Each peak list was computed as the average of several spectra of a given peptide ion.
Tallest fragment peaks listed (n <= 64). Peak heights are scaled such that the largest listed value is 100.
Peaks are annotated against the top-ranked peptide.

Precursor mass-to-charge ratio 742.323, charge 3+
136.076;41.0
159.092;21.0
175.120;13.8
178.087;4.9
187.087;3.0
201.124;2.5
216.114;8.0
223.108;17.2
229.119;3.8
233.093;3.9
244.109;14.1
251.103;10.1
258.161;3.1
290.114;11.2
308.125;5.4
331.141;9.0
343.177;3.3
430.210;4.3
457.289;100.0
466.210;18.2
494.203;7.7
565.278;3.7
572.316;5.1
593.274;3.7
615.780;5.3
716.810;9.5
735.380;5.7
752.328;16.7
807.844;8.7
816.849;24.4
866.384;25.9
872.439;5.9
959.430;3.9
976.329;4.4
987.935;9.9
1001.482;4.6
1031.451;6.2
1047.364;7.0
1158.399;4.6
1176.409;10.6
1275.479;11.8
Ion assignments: 175.120 y1+ +R, 457.289 y4+ +PGK, 572.316 y5+ +D, 735.380 y6+ +Y, 872.439 y7+ +H, 1001.482 y8+ +E, 615.780 y10++ +ND, 716.810 y12++ +SD, 752.328 y13++ +A, 816.849 y14++ +E, 866.384 y15++ +V, 959.430 y16++ +W, 987.935 y17++ +G, 1031.451 y18++ +S, 251.103 b2+ +YS, 308.125 b3+ +G, 494.203 b4+ +W, 593.274 b5+ +V, 807.844 y14-H2O++, 233.093 b2-H2O+, 290.114 b3-H2O+, 223.108 a2+, 466.210 a4+, 565.278 a5+, 201.124 int VE-CO, 216.114 int GW-CO, 229.119 int VE, 244.109 int GW, 331.141 int SGW, 343.177 int GWV, 430.210 int SGWV, 136.076 immonium Y, 159.092 immonium W
Ranked matches:
1. YSGWVEASDNDEHYDPGKR 99%
Bond coverage: 14 of 18

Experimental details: The biological source of the sample is Escherichia coli. Fragmentation was done with HCD.